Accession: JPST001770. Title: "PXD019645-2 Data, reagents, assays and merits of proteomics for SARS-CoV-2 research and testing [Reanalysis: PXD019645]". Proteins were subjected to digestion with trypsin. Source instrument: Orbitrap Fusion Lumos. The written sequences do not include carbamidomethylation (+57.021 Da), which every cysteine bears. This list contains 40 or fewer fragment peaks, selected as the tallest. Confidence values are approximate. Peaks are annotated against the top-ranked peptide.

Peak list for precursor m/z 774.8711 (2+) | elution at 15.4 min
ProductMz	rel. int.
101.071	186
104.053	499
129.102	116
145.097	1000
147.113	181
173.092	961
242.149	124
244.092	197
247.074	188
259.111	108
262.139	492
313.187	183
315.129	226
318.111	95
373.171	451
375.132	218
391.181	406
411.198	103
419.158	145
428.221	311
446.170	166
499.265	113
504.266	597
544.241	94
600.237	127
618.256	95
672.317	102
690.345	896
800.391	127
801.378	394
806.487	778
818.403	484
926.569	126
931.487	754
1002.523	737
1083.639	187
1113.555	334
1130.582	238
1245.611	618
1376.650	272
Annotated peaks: y1 (147.113); y2 (262.139); y3 (391.181); y4 (504.266); y5 (690.345); y6 (818.403); y7 (931.487); y8 (1002.523); y9 (1130.582); y10 (1245.611); y11 (1376.650); b2 (173.092); b4 (419.158); b6 (618.256); y1-18 (129.102); y3-18 (373.171); y6-18 (800.391); y6-17 (801.378); y9-17 (1113.555); b6-18 (600.237); a2 (145.097); int LQ (242.149); int DQ (244.092); int MD (247.074); int QAL (313.187); int DQA (315.129); int AMD (318.111); int MDQ (375.132); int AMDQ (446.170); int ALQW (499.265); int WLED (544.241); Q immonium (101.071); M immonium (104.053)
ID: TAMDQALQWLEDK
Reliability: 99%
Next best: none
PTMs: none
Formula: C67H105N17O23S
Theoretical neutral mass: 1547.7290 Da
Explained intensity: 87%
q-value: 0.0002
Neutral mass: 1547.728 Da
Stretches of unproven order: T1-A2